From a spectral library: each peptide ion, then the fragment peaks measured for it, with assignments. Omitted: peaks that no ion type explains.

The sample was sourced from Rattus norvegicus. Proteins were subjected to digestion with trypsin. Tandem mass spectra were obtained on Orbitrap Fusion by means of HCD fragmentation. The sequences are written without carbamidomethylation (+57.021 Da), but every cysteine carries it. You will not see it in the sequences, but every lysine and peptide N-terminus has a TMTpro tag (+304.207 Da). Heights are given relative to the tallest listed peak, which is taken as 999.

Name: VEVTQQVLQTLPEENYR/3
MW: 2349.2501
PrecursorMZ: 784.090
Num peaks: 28
175.119 219 y1
212.103 220 internal-TQ-H2O
227.102 125 internal-PE
230.113 275 internal-TQ
242.150 97 internal-LQ
257.124 183 internal-QQ
305.214 141 tag ion
338.182 104 y2
356.145 108 internal-PEE
358.172 110 internal-TQQ
404.282 345 b1
452.224 196 y3
533.325 635 b2
581.267 198 y4
604.398 96 a3
632.393 999 b3
715.430 222 b4-H2O
733.441 440 b4
790.335 95 y6-NH3
807.362 932 y6
861.499 284 b5
920.446 185 y7
989.557 305 b6
1021.494 286 y8
1088.626 155 b7
1132.536 101 y9-NH3
1149.551 209 y9
1262.636 173 y10
Certainty: 0.99

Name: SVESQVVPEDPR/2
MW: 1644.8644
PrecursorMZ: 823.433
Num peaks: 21
158.092 16 y1-NH3
175.119 124 y1
254.161 26 y2-H2O
255.145 53 y2-NH3
272.172 999 y2
305.214 50 tag ion
342.129 16 internal-PED
392.246 52 b1
463.320 12 a2
491.315 24 b2
613.294 17 y5
620.357 54 b3
707.389 24 b4
807.453 13 a5
817.438 20 b5-H2O
835.448 90 b5
906.522 19 a6
934.516 107 b6
1005.590 12 a7
1033.584 74 b7
1374.707 23 b10
Certainty: 0.90

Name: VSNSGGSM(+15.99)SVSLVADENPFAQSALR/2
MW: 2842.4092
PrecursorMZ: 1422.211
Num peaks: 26
175.119 364 y1
305.214 425 tag ion
359.240 106 y3
376.288 750 a1
404.282 999 b1
446.272 184 y4
491.314 252 b2
574.330 148 y5
605.357 303 b3
645.367 162 y6
664.395 100 a4
692.389 164 b4
749.410 118 b5
806.431 163 b6
865.467 113 a7
889.487 355 y8
893.463 145 b7
1003.530 158 y9
1063.532 112 b9-CH4SO
1132.572 363 y10
1133.577 386 y10 iso1
1247.597 110 y11
1318.636 159 y12
1319.640 217 y12 iso1
1617.819 89 y15
1618.821 127 y15 iso1
Certainty: 0.99

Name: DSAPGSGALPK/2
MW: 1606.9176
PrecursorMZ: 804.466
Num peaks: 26
305.214 93 tag ion
370.172 46 internal-PGSGA
392.247 24 a1
420.241 244 b1
451.319 115 y1
479.278 38 a2
483.256 48 internal-PGSGAL
507.273 202 b2
548.372 999 y2
550.315 152 a3
560.299 40 b3-H2O
578.310 381 b3
661.456 101 y3
732.384 33 b5
732.492 31 y4
789.514 39 y5
795.459 33 precursor-H2O²⁺
819.416 41 b6
876.437 66 b7
876.547 24 y6
919.479 60 a8
947.474 233 b8
1030.620 194 y8
1032.564 57 a9
1060.558 213 b9
1188.691 30 y10
Certainty: 0.99

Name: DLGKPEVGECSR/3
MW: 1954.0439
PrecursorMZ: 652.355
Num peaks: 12
158.092 154 y1-NH3
175.119 679 y1
305.214 575 tag ion
420.241 601 b1
422.181 364 y3
511.828 613 b4²⁺
533.325 168 b2
608.244 187 y5
624.875 290 b6²⁺
707.313 384 y6
768.411 412 y11²⁺
933.408 999 y8
Certainty: 0.99